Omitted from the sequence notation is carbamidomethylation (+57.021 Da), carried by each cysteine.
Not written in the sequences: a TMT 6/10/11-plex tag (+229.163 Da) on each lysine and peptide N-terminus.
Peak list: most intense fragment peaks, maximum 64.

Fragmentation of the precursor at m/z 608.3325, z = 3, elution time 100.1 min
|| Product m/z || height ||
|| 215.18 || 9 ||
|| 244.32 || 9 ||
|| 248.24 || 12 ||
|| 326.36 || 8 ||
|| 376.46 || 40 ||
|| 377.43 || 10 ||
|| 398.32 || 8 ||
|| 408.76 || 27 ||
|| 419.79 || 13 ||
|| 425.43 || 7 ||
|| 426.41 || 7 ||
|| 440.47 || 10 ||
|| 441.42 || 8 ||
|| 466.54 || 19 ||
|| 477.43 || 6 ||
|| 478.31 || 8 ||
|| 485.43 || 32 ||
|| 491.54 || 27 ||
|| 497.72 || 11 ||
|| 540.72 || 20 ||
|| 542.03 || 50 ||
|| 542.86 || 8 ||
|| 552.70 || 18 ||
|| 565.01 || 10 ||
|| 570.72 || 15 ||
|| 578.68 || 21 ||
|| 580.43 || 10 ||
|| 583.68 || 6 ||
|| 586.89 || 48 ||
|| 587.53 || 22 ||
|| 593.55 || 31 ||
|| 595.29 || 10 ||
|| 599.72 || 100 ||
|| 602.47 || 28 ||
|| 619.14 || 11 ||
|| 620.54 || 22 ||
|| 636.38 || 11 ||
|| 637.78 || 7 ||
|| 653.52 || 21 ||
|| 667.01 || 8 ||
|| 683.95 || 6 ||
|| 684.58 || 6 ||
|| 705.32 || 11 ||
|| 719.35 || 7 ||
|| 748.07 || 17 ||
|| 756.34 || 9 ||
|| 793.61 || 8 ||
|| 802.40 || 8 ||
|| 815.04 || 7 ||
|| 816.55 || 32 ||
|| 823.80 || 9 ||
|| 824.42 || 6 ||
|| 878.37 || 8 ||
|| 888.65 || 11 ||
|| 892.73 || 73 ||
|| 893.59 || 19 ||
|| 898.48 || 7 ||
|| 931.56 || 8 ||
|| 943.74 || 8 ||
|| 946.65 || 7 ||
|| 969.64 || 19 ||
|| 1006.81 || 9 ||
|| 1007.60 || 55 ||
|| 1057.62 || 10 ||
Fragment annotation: y1 at 376.46; y6²⁺ at 466.54; y2 at 491.54; b9-H2O²⁺ at 593.55; y3 at 620.54; b10²⁺ at 667.01; b5 at 793.61; y5 at 816.55; b6 at 892.73; b6 isotope at 893.59; y6 at 931.56; b7 at 1007.60
Ranked matches:
1. FLESSVDPVEDK, probability 99%
Modified residues: only the fixed ones
Formula: C76[13C]8H133N15[15N]2O27
Monoisotopic mass: 1821.9766 Da
Precursor error: -0.5 ppm
Explained intensity: 31%
Bond coverage: 6 of 11
From protein: Alpha-protein kinase 2 (Alpk2, Q91ZB0)
Neutral mass: 1821.976 Da

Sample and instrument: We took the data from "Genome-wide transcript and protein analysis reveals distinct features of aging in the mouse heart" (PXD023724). The analysed material came from Mus musculus. Sample conditions: strain: Diversity Outbred; material: heart; mixed in run: 10 mice of ages 6, 12 and 18 months, both sexes. Proteins were cut into peptides with trypsin. Recorded with CID fragmentation (instrument: Orbitrap Fusion). Fragment tolerance: 0.5 m/z.